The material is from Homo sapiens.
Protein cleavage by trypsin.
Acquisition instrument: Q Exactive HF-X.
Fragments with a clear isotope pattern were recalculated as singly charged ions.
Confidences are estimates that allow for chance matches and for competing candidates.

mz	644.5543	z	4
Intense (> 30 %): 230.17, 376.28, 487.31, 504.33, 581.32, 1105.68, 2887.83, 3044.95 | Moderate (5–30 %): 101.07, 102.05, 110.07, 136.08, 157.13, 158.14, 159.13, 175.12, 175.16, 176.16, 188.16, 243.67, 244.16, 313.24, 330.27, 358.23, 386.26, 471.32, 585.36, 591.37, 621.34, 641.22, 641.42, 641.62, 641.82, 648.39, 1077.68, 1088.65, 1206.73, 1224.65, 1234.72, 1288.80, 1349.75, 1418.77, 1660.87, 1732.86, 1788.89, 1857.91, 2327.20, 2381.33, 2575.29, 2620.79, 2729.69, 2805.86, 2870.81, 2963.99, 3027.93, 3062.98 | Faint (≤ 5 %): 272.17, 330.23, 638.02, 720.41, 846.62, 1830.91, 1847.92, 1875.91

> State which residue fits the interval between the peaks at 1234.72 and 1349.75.
The spacing of 115.03 matches aspartate (D), whose residue mass is 115.03.

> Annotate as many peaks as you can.
101.07 is immonium Q | 102.05 is immonium E | 136.08 is immonium Y | 230.17 is tag ion | 244.16 is y2-NH3^2+ | 330.23 is a1 | 358.23 is b1 | 376.28 is y1 | 471.32 is b2 | 487.31 is y2-NH3 | 504.33 is y2 | 585.36 is b3 | 591.37 is y3 | 648.39 is y4 | 1077.68 is a5 | 1088.65 is b5-NH3 | 1105.68 is b5 | 1206.73 is a6 | 1234.72 is b6 | 1349.75 is b7 | 1418.77 is b8-H3PO4

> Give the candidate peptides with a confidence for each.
{"(tmt)-QINYK(tmt)EDS(ph)ES(ph)DGSQK(tmt)": "secure, 99%"}

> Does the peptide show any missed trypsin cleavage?
Uncut after K5; total 1.

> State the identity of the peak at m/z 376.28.
Assignment for m/z 376.28: y1, i.e. the last residue (K), charge 1+.

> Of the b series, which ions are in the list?
b1, b2, b3, b5, b6 and b7.

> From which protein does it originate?
Remodeling and spacing factor 1 (RSF1, Q96T23), residues 1214 to 1228.